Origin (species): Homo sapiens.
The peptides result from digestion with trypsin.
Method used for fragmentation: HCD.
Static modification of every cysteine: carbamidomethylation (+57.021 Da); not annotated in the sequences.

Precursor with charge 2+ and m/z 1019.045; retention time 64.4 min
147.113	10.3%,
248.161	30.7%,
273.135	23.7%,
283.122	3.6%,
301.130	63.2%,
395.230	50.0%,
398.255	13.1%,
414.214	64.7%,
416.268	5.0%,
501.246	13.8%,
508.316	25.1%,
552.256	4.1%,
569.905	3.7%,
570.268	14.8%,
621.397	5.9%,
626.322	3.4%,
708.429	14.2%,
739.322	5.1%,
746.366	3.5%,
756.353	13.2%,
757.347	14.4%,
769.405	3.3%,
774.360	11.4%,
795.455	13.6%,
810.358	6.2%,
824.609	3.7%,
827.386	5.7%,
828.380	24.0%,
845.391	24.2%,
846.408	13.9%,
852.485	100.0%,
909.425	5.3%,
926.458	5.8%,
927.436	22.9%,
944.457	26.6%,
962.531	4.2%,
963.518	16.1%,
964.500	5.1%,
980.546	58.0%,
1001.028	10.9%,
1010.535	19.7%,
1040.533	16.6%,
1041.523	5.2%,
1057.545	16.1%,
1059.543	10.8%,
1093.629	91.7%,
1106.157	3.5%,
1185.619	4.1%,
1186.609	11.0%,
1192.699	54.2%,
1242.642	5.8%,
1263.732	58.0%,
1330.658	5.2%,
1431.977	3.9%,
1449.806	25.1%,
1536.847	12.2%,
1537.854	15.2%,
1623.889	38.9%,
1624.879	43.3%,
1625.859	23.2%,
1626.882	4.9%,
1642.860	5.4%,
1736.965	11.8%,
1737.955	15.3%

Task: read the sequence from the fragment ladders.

The 2+ precursor ion, m/z 1019.045, has neutral mass 2036.075 Da.

y ladder as read from the C-terminus, with water plus a proton (19.018) as the base:
y1 147.113: +128.095 = K
y2 248.161: +101.048 = T
y3 395.230: +147.069 = F
y4 508.316: +113.086 = L/I
y5 621.397: +113.081 = L/I
y6 708.429: +87.032 = S
y7 795.455: +87.026 = S
y8 852.485: +57.030 = G
y9 980.546: +128.061 = Q
y10 1093.629: +113.083 = L/I
y11 1192.699: +99.070 = V
y12 1263.732: +71.033 = A
y13 1449.806: +186.074 = W
y14 1536.847: +87.041 = S
y15 1623.889: +87.042 = S
y16 1736.965: +113.076 = L/I
Gap between the last y ion and the whole peptide (MH+): 300.12 = a gap (could be H + Y, or N + W, in either order)

b ladder, read from the N-terminal end, beginning with a proton (1.007):
b2 301.130: +300.123 = a gap (could be H + Y, or N + W, in either order)
b3 414.214: +113.084 = L/I
b4 501.246: +87.032 = S
b6 774.360: +273.114 = a gap (could be C(+57.02) + L/I, or S + W, in either order)
b7 845.391: +71.031 = A
b8 944.457: +99.066 = V
b9 1057.545: +113.088 = L/I
b10 1185.619: +128.074 = Q
b11 1242.642: +57.023 = G
b 1642.860: +400.218 = a gap that this step does not resolve
Gap between the last b ion and the whole peptide (MH+, less water): 376.21 = a gap that this step does not resolve

Result: (300.123 Da)LSSWAVLQGSSLLFTK, incomplete where a mass is shown. L = Leu or Ile.

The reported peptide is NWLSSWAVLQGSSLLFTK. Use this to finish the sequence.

The gap of 300.123 is NW, calculated 300.122.
Its calculated mass is 2036.073 Da, and the precursor gives 2036.075.

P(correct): 99%
What each peak is:
m/z 147.11: y1
m/z 248.16: y2
m/z 273.14: a2
m/z 283.12: b2-H2O
m/z 301.13: b2
m/z 395.23: y3
m/z 414.21: b3
m/z 501.25: b4
m/z 508.32: y4
m/z 570.27: b5-H2O
m/z 621.40: y5
m/z 708.43: y6
m/z 746.37: a6
m/z 756.35: b6-H2O
m/z 774.36: b6
m/z 795.46: y7
m/z 827.39: b7-H2O
m/z 845.39: b7
m/z 852.49: y8
m/z 926.46: b8-H2O
m/z 927.44: b8-NH3
m/z 944.46: b8
m/z 962.53: y9-H2O
m/z 963.52: y9-NH3
m/z 980.55: y9
m/z 1010.54: precursor-NH3 2+
m/z 1040.53: b9-NH3
m/z 1057.55: b9
m/z 1093.63: y10
m/z 1185.62: b10
m/z 1192.70: y11
m/z 1242.64: b11
m/z 1263.73: y12
m/z 1449.81: y13
m/z 1536.85: y14
m/z 1537.85: y14 iso1
m/z 1623.89: y15
m/z 1624.88: y15 iso1
m/z 1642.86: b15
m/z 1736.97: y16
m/z 1737.96: y16 iso1